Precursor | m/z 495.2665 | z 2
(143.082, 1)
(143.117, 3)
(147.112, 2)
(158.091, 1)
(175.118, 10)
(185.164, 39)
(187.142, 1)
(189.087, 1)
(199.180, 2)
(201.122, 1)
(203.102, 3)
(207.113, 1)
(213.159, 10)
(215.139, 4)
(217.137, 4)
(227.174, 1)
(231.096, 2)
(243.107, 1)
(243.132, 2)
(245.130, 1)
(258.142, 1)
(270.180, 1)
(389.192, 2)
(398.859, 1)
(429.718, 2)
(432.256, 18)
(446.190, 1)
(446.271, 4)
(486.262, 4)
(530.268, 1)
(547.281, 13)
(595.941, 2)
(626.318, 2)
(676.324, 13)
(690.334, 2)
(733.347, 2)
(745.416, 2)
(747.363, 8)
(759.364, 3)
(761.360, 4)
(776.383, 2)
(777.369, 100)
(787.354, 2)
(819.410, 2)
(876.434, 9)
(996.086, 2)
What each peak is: 777.369 is y7, 185.164 is a2, 432.256 is y4, 676.324 is y6, 547.281 is y5, 213.159 is b2, 175.118 is y1, 876.434 is y8, 486.262 is precursor-H2O^2, 759.364 is y7-H2O, 203.102 is internal-TE-CO, 389.192 is y7^2, 429.718 is y8-H2O^2, 231.096 is internal-TE, 258.142 is internal-TGV, 158.091 is y1-NH3, 201.122 is internal-VT
Sequence: LVTEDTGVR
Estimated probability: 0.99
Not ruled out: none in contention
Elemental formula: C41H72N12O16
Theoretical neutral mass: 988.5189 Da
Precursor mass error: -0.5 ppm
Intensity explained: 79%
Bonds covered: 6 of 8
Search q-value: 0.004
Species: Homo sapiens
Precursor neutral mass: 988.518 Da
Cleavage: one end was not made by the enzyme

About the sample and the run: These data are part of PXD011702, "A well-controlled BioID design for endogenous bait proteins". Organism of origin: Homo sapiens. Sample details: strain: HCT116; material: cells; treatment: doxorubicin and biotin; dose: doxorubicin 1 µM; biotin 50 µM; time: 24 h; medium: McCoy's 5A with dialyzed FBS; extract: streptavidin enrichment of biotinylated proteins. Peptides were produced with trypsin as the protease. For these measurements the instrument was Q Exactive. Charge deconvolution was applied to those fragments whose charge was readable.